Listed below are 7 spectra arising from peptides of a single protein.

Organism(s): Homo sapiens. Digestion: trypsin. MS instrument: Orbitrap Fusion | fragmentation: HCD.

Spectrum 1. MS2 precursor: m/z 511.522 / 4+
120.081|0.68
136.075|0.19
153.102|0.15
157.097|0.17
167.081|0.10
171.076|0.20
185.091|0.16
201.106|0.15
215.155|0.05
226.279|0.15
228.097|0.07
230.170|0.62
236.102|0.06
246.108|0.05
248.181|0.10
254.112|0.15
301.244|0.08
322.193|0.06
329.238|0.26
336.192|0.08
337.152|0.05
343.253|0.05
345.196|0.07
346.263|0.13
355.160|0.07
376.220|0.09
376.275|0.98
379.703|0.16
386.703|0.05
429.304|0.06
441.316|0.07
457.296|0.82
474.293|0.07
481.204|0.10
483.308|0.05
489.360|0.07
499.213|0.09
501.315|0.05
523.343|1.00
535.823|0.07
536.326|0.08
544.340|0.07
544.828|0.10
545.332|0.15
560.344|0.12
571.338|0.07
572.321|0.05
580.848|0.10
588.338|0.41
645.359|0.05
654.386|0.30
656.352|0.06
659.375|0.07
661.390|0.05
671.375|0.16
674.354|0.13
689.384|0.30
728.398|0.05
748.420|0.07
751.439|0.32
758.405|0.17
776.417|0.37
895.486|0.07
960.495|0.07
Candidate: (tmt)-VQMTSPSSTGSPMFK(tmt) - confident, 99%
Fragment annotation: y1 at 376.275, y2 at 523.343, y3 at 654.386, y4 at 751.439, y4²⁺ at 376.220, y6 at 895.486, b1 at 329.238, b2 at 457.296, b3 at 588.338, b4 at 689.384, b5 at 776.417, b7 at 960.495, b4-H2O at 671.375, b5-H2O at 758.405, a1 at 301.244, a2 at 429.304, a3 at 560.344, a4 at 661.390, a5 at 748.420, internal-SP-CO at 157.097, internal-SP-H2O at 167.081, internal-SP at 185.091, internal-STG-H2O at 228.097, internal-STG at 246.108, imm F at 120.081, cleaved tag at 230.170

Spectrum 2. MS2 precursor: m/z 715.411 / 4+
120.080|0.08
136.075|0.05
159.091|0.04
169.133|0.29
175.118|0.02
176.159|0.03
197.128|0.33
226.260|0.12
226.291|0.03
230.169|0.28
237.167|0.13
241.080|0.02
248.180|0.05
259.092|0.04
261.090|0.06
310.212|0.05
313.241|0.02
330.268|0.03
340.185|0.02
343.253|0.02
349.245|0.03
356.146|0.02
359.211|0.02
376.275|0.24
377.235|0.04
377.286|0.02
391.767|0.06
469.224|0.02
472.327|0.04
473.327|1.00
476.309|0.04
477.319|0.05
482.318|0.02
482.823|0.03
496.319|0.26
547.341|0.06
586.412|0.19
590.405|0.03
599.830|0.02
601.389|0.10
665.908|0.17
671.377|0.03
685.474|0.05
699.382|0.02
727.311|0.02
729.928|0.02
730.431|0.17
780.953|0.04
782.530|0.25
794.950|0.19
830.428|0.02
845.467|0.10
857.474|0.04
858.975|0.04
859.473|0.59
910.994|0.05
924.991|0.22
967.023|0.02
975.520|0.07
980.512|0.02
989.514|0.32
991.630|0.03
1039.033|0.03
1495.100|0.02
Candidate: (tmt)-FVASK(tmt)PLEEEEMEVPVLPK(tmt) - confident, 99%
Fragment annotation: y1 at 376.275, y2 at 473.327, y2²⁺ at 237.167, y3 at 586.412, y4 at 685.474, y5 at 782.530, y5²⁺ at 391.767, b1 at 377.235, b2 at 476.309, b3 at 547.341, b5 at 991.630, b5²⁺ at 496.319, b7²⁺ at 601.389, b8²⁺ at 665.908, b9²⁺ at 730.431, b10²⁺ at 794.950, b11²⁺ at 859.473, b12²⁺ at 924.991, b13²⁺ at 989.514, b14²⁺ at 1039.033, b13-H2O²⁺ at 980.512, a1 at 349.245, internal-VP-CO at 169.133, internal-VP at 197.128, internal-EE-H2O at 241.080, internal-EE at 259.092, internal-EM at 261.090, internal-PVL at 310.212, internal-PLE at 340.185, internal-PLEE at 469.224, internal-PLEEEE at 727.311, imm F at 120.080, cleaved tag at 230.169

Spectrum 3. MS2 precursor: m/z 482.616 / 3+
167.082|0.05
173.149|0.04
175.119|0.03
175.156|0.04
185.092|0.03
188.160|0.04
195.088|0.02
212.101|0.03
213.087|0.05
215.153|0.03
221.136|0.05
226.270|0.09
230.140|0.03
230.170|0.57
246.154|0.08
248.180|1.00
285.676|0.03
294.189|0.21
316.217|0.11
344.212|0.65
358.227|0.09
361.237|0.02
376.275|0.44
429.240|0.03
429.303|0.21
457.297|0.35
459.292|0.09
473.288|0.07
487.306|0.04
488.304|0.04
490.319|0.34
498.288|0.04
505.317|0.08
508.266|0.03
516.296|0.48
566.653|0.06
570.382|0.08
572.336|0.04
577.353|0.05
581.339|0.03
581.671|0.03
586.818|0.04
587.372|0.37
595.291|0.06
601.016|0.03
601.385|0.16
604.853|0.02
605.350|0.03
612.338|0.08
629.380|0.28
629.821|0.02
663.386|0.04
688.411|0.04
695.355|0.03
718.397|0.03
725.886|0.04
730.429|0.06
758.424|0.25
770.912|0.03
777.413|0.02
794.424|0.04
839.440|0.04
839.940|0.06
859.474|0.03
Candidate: (tmt)-QTGIETPNK(tmt) - confident, 99%
Fragment annotation: y1 at 376.275, y2 at 490.319, y3 at 587.372, y3²⁺ at 294.189, y4 at 688.411, b1 at 358.227, b3 at 516.296, b4 at 629.380, b5 at 758.424, b6 at 859.474, y2-NH3 at 473.288, y3-NH3²⁺ at 285.676, b3-H2O at 498.288, a3 at 488.304, a4 at 601.385, a5 at 730.429, cleaved tag at 230.170

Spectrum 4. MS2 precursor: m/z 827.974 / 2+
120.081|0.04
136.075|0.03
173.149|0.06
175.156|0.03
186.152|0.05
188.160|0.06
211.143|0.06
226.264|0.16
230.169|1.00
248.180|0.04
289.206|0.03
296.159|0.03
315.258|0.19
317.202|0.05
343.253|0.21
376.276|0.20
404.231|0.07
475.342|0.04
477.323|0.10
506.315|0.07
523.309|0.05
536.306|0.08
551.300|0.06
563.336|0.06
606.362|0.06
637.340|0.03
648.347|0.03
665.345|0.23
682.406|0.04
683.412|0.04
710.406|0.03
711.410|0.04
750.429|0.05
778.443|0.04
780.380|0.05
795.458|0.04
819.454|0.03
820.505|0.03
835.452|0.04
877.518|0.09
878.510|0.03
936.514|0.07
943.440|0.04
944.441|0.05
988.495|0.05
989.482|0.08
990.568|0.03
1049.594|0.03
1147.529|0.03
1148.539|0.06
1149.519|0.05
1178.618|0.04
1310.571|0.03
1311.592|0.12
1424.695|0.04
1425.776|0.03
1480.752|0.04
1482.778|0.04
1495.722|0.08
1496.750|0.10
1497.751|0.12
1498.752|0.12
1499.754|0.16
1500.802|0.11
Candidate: (tmt)-SSFNLGTIETK(tmt) - confident, 99%
Fragment annotation: y1 at 376.276, y2 at 477.323, y3 at 606.362, y5 at 820.505, y6 at 877.518, b1 at 317.202, b2 at 404.231, b3 at 551.300, b4 at 665.345, b5 at 778.443, b6 at 835.452, b7 at 936.514, b8 at 1049.594, b9 at 1178.618, a1 at 289.206, a3 at 523.309, a5 at 750.429, prec-NH3²⁺ at 819.454, imm F at 120.081, cleaved tag at 230.169

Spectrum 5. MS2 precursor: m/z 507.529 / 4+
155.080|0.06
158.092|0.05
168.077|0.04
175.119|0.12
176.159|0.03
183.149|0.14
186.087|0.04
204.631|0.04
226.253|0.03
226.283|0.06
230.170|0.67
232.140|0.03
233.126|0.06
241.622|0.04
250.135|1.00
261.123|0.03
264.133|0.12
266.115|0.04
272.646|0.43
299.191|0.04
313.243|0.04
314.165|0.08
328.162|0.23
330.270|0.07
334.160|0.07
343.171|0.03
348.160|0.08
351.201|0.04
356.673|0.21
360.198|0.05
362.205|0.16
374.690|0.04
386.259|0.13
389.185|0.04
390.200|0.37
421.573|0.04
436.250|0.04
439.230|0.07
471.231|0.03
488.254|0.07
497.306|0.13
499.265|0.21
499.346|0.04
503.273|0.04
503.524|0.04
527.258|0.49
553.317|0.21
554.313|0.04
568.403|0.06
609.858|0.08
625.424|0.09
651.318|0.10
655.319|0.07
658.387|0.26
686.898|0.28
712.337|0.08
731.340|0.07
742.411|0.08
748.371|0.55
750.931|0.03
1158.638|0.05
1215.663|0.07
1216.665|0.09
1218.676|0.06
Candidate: (tmt)-C(cam)HQGPIK(tmt)PYQQGR - confident, 99%
Fragment annotation: y1 at 175.119, y2 at 232.140, y3 at 360.198, y4 at 488.254, y5 at 651.318, y6 at 748.371, y6²⁺ at 374.690, y7²⁺ at 553.317, y8²⁺ at 609.858, y9²⁺ at 658.387, y10²⁺ at 686.898, y11²⁺ at 750.931, b1 at 390.200, b2 at 527.258, b2²⁺ at 264.133, b3 at 655.319, b3²⁺ at 328.162, b4 at 712.337, b4²⁺ at 356.673, y1-NH3 at 158.092, y3-NH3 at 343.171, y4-NH3 at 471.231, y6-NH3 at 731.340, y11-NH3²⁺ at 742.411, b4-NH3²⁺ at 348.160, a1 at 362.205, a2 at 499.265, prec-NH3⁴⁺ at 503.273, internal-GP at 155.080, internal-QG at 186.087, internal-PY-CO at 233.126, internal-PY at 261.123, internal-PIK(tmt) at 568.403, internal-GPIK(tmt) at 625.424, cleaved tag at 230.170, prec-NH3⁴⁺ isotope at 503.524

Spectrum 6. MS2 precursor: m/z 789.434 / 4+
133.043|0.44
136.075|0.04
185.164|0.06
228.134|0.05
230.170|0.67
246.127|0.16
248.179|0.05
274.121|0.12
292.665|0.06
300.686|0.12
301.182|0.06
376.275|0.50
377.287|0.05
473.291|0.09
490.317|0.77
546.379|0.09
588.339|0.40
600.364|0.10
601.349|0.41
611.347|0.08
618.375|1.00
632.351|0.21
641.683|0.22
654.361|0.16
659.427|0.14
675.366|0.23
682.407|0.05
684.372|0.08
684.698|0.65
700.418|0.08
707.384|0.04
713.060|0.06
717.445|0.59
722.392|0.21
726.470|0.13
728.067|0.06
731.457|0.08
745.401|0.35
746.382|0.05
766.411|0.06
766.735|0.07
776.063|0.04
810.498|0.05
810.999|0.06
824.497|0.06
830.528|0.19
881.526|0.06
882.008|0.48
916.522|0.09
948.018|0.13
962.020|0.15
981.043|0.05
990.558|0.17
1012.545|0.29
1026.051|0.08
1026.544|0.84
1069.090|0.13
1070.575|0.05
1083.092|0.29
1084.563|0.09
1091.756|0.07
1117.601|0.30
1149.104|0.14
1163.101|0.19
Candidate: (tmt)-FK(tmt)K(tmt)PEGSWDC(cam)ELC(cam)LVQNK(tmt) - confident, 99%
Fragment annotation: y1 at 376.275, y2 at 490.317, y3 at 618.375, y4 at 717.445, y5 at 830.528, y6 at 990.558, b3 at 1091.756, b3²⁺ at 546.379, b5²⁺ at 659.427, b7²⁺ at 731.457, b8²⁺ at 824.497, b9²⁺ at 882.008, b9³⁺ at 588.339, b10²⁺ at 962.020, b10³⁺ at 641.683, b11²⁺ at 1026.544, b11³⁺ at 684.698, b12²⁺ at 1083.092, b12³⁺ at 722.392, b13²⁺ at 1163.101, y2-NH3 at 473.291, y3-H2O at 600.364, y3-NH3 at 601.349, y3-NH3²⁺ at 301.182, y4-NH3 at 700.418, internal-VQ at 228.134, internal-LC(cam)-CO at 246.127, internal-LC(cam) at 274.121, imm C(cam) at 133.043, cleaved tag at 230.170

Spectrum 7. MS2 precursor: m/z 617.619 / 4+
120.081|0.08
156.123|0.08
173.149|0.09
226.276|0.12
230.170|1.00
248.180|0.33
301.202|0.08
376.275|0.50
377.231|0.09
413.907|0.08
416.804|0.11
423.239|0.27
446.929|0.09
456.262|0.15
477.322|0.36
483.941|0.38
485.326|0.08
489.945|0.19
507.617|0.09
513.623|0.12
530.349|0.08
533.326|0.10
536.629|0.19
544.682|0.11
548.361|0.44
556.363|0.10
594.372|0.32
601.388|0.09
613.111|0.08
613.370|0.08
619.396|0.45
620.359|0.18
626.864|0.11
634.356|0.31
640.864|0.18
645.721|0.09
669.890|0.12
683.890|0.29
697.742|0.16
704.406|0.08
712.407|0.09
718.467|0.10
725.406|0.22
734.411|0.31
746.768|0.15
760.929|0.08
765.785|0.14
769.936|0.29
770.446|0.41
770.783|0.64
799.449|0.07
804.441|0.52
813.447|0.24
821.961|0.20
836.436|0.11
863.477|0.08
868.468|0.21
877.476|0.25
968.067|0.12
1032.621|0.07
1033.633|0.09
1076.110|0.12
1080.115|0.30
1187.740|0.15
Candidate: (tmt)-FGVSSESK(tmt)PEEVK(tmt)K(tmt) - confident, 99%
Fragment annotation: y1 at 376.275, y3²⁺ at 416.804, y6 at 1187.740, y6²⁺ at 594.372, y8³⁺ at 544.682, y11²⁺ at 968.067, y11³⁺ at 645.721, y13³⁺ at 697.742, b1 at 377.231, b3 at 533.326, b4 at 620.359, b6 at 836.436, b8²⁺ at 640.864, prec-H2O⁴⁺ at 613.111, prec-NH3⁴⁺ at 613.370, imm F at 120.081, cleaved tag at 230.170

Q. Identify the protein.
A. Nuclear pore complex protein Nup153 (NUP153, P49790).

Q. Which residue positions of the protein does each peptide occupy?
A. CHQGPIKPYQQGR (21-33), FVASKPLEEEEMEVPVLPK (456-474), VQMTSPSSTGSPMFK (512-526), QTGIETPNK (694-702), FKKPEGSWDCELCLVQNK (848-865), FGVSSESKPEEVKK (961-974), SSFNLGTIETK (1046-1056).

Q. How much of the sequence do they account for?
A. 7% of the sequence (99 out of 1475 residues).